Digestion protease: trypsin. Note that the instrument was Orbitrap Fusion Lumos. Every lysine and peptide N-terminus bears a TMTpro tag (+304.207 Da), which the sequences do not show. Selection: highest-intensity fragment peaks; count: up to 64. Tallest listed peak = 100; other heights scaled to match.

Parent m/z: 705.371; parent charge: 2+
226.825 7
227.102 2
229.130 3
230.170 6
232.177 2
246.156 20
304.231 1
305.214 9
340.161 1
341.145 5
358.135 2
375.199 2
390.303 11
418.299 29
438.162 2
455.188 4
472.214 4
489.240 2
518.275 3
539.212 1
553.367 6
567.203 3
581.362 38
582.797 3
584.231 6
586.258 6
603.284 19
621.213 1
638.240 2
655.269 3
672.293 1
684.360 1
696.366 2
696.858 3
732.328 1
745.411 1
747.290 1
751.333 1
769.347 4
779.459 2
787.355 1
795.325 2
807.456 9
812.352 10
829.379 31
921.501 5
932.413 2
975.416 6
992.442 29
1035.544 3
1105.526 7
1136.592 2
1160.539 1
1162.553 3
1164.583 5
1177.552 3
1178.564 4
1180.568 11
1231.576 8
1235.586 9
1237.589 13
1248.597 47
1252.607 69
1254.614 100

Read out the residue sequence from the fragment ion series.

The precursor sits at m/z 705.371 with charge 2+, so the neutral mass is 1408.727 Da.

y series, C-terminal residue first, counted from water plus a proton (19.018):
y2 246.156: +227.138 = a gap that fits A + R, or L/I + N, or Q + V (order open)
y3 375.199: +129.043 = E
y4 489.240: +114.041 = N
y5 603.284: +114.044 = N
y6 732.328: +129.044 = E
y7 829.379: +97.051 = P
y8 992.442: +163.063 = Y
The whole peptide (MH+) lies 417.29 above the last y ion, matching L/I with the terminal +304.21

From a start of one proton (1.007), the b ions read from the N-terminal end:
b1 418.299: +417.292 = L/I with the terminal +304.21
b2 581.362: +163.063 = Y
b4 807.456: +226.094 = a gap that fits E + P (order open)
b5 921.501: +114.045 = N
b6 1035.544: +114.043 = N
b7 1164.583: +129.039 = E
Step from the last b ion to MH+ less water: 227.14 = a gap that fits A + R, or L/I + N, or Q + V (order open)

So far the sequence reads LYPENNE<227.138>, with masses in place of the unread parts. L is written for L/I.

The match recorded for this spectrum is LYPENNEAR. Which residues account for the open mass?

227.138: AR, 227.138 by calculation
The whole peptide comes to 1408.727 Da, against 1408.727 measured.

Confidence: 0.99
Fragment matches: {"y2": 246.156, "y3": 375.199, "y4": 489.240, "y5": 603.284, "y6": 732.328, "y7": 829.379, "y8": 992.442, "b1": 418.299, "b2": 581.362, "b4": 807.456, "b5": 921.501, "b6": 1035.544, "b7": 1164.583, "y2-NH3": 229.130, "y4-NH3": 472.214, "y5-NH3": 586.258, "y7-NH3": 812.352, "y8-NH3": 975.416, "a1": 390.303, "a2": 553.367, "a4": 779.459, "a7": 1136.592, "precursor-H2O²⁺": 696.366, "precursor-NH3²⁺": 696.858, "int(PE)": 227.102, "int(PEN)": 341.145, "int(ENN)": 358.135, "int(PENN)": 455.188, "int(PENNE)": 584.231, "int(PENNEA)": 655.269, "whole tag": 305.214}